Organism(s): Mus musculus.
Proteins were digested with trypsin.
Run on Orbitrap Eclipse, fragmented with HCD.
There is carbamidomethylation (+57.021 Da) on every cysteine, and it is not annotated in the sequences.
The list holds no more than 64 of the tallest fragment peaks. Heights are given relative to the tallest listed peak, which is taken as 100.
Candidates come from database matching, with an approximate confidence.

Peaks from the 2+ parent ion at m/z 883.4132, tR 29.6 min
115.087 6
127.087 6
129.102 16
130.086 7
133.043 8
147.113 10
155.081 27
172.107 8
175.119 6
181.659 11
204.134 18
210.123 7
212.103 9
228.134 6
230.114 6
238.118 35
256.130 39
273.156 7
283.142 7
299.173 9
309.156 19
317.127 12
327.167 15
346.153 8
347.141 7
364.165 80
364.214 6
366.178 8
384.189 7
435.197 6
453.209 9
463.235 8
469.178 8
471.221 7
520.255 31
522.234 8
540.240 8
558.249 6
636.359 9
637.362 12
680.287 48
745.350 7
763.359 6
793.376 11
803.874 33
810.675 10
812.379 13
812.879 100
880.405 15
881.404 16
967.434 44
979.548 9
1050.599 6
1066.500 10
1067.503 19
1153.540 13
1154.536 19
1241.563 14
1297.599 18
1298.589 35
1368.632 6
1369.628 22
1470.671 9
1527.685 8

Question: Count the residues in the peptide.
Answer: It contains 19 residues.

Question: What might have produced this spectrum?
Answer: AAPGTAGSSVSSICGVCGK (99%)

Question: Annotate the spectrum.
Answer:
a2: 115.087
y1-H2O: 129.102
y1-NH3: 130.086
immonium C(cam): 133.043
y1: 147.113
y2: 204.134
internal GTA-H2O: 212.103
internal GTA: 230.114
internal PGT-H2O: 238.118
internal PGT: 256.130
internal CGV: 317.127
internal APGT: 327.167
y3-H2O: 346.153
y3-NH3: 347.141
y3: 364.165
internal PGTAG: 384.189
y4: 463.235
internal PGTAGS: 471.221
y5: 520.255
y6: 680.287
y7: 793.376
y17-NH3^2: 803.874
y17^2: 812.379
y8: 880.405
y8 iso1: 881.404
y9: 967.434
y10: 1066.500
y11: 1153.540
y13: 1297.599
y14: 1368.632